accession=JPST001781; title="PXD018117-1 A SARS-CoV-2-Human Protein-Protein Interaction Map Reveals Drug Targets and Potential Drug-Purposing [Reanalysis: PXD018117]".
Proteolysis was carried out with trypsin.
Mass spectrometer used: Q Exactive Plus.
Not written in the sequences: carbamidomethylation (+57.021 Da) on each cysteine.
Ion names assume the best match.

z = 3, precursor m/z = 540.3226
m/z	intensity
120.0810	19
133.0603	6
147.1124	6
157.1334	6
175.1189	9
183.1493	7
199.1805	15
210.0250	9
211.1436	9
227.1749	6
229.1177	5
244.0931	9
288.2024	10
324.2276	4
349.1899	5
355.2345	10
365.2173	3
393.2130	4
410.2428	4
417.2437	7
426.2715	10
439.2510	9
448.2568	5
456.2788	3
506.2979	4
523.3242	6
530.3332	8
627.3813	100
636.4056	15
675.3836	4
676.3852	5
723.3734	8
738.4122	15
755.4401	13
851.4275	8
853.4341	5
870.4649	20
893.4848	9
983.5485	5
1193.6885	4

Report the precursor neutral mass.
Computed: 1617.946 Da. Method: (m/z − 1.00728) × 3.

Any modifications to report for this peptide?
No, none.

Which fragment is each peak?
- y1, 175.1189
- PL-CO internal, 183.1493
- a2, 199.1805
- PL internal, 211.1436
- b2, 227.1749
- ID internal, 229.1177
- DQ internal, 244.0931
- y2, 288.2024
- PLI internal, 324.2276
- b3, 355.2345
- y3, 417.2437
- b4, 426.2715
- PLID internal, 439.2510
- b5-NH3, 506.2979
- b5, 523.3242
- y4, 530.3332
- y5, 627.3813
- b6, 636.4056
- y6-NH3, 738.4122
- y6, 755.4401
- y7-NH3, 853.4341
- y7, 870.4649
- y8, 983.5485
- y10, 1193.6885

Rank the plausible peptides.
1. LLQAPLIDQPLELR: 0.99

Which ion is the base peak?
Identity of m/z 627.3813: y5 - the last 5 residues (PLELR), charge 1+.

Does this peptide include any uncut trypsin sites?
There are none.

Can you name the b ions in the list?
b2, b3, b4, b5 and b6.

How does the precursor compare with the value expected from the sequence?
Since the calculated m/z is 540.3224, the error works out to +0.4 ppm.